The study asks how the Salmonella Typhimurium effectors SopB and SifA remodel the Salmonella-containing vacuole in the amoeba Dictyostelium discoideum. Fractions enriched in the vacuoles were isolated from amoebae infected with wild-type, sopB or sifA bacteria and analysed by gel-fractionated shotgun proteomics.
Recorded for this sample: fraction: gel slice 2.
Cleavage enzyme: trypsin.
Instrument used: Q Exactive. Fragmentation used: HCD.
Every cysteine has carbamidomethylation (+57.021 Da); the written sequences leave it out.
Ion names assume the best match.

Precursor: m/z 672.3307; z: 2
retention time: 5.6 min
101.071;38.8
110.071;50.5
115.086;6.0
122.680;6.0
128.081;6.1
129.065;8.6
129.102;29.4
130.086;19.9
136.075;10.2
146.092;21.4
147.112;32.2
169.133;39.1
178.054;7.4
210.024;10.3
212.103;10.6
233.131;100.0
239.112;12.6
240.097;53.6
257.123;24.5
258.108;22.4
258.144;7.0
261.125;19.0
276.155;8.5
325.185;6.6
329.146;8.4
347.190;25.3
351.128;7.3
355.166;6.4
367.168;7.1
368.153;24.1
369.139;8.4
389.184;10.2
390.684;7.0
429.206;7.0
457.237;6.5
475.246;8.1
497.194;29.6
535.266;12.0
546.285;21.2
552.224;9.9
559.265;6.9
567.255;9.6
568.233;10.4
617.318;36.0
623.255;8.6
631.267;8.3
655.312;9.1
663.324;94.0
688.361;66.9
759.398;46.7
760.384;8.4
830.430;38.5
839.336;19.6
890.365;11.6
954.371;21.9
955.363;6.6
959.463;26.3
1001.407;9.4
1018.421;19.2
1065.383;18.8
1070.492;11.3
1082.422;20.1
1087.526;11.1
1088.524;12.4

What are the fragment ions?
y1: 147.112
y2: 276.155
y3: 347.190
y4: 475.246
y5: 546.285
y6: 617.318
y7: 688.361
y8: 759.398
y9: 830.430
y10: 959.463
y11: 1087.526
b2: 257.123
y1-18: 129.102
y1-17: 130.086
y2-18: 258.144
y4-18: 457.237
y11-17: 1070.492
y11-18^2: 535.266
b2-18: 239.112
b2-17: 240.097
b3-18: 367.168
b3-17: 368.153
b4-17: 497.194
b5-18: 567.255
b5-17: 568.233
a1: 101.071
precursor-18^2: 663.324
internal QE: 258.108
internal QEA: 329.146
y11 13C: 1088.524

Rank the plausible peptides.
1. QQQEAAAAAQAEK (confident)

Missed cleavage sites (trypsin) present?
None were missed.

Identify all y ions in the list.
y1, y2, y3, y4, y5, y6, y7, y8, y9, y10 and y11.

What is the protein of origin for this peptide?
Uncharacterized abhydrolase domain-containing protein DDB_G0269086 (DDB_G0269086, Q55EQ3, Dictyostelium discoideum), residues 401 to 413.